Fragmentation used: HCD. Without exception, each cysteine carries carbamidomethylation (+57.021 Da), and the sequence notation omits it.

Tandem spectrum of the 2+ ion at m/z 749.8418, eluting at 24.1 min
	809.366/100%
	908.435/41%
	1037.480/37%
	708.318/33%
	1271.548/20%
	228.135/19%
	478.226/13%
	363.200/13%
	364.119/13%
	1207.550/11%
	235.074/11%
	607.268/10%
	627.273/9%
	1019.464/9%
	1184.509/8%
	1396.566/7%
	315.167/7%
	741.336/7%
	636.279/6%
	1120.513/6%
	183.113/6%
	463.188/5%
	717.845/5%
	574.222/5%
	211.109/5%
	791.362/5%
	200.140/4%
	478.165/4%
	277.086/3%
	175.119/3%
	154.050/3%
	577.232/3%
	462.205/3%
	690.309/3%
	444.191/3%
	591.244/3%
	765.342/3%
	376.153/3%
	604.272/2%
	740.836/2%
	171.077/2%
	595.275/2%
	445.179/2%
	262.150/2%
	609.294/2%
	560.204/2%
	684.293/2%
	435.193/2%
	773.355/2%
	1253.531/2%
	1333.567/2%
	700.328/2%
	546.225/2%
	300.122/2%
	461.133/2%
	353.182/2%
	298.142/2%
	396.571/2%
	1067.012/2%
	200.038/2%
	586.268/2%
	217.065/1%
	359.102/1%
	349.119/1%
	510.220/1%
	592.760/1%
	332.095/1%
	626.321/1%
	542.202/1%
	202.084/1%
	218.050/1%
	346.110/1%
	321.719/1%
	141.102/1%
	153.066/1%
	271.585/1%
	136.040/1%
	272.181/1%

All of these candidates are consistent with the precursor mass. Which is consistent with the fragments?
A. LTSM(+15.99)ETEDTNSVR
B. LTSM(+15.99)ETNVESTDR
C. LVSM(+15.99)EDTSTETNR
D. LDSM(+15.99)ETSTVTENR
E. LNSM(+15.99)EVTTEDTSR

Candidate E: LNSM(+15.99)EVTTEDTSR.

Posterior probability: 0.99
Labelled peaks:
y1: 175.119
a2: 200.140
NS internal: 202.084
b2-NH3: 211.109
SM(+15.99)-H2O internal: 217.065
b2: 228.135
SM(+15.99) internal: 235.074
y2: 262.150
M(+15.99)E internal: 277.086
b3-NH3: 298.142
b3: 315.167
SM(+15.99)E-H2O internal: 346.110
NSM(+15.99) internal: 349.119
y3: 363.200
SM(+15.99)E internal: 364.119
M(+15.99)EV internal: 376.153
b4-H2O: 444.191
b4-NH3: 445.179
b4: 462.205
SM(+15.99)EV internal: 463.188
NSM(+15.99)E internal: 478.165
y4: 478.226
b5-NH3: 574.222
b5: 591.244
y10++: 592.760
y5: 607.268
b6-CH4SO: 626.321
y11-H2O++: 627.273
y11++: 636.279
y12-H2O++: 684.293
b6: 690.309
y6: 708.318
precursor-CH4SO++: 717.845
precursor-H2O++: 740.836
precursor-NH3++: 741.336
b7-H2O: 773.355
b7: 791.362
y7: 809.366
y8: 908.435
y9-H2O: 1019.464
y9: 1037.480
y10-CH4SO: 1120.513
y10: 1184.509
y11-CH4SO: 1207.550
y11-H2O: 1253.531
y11: 1271.548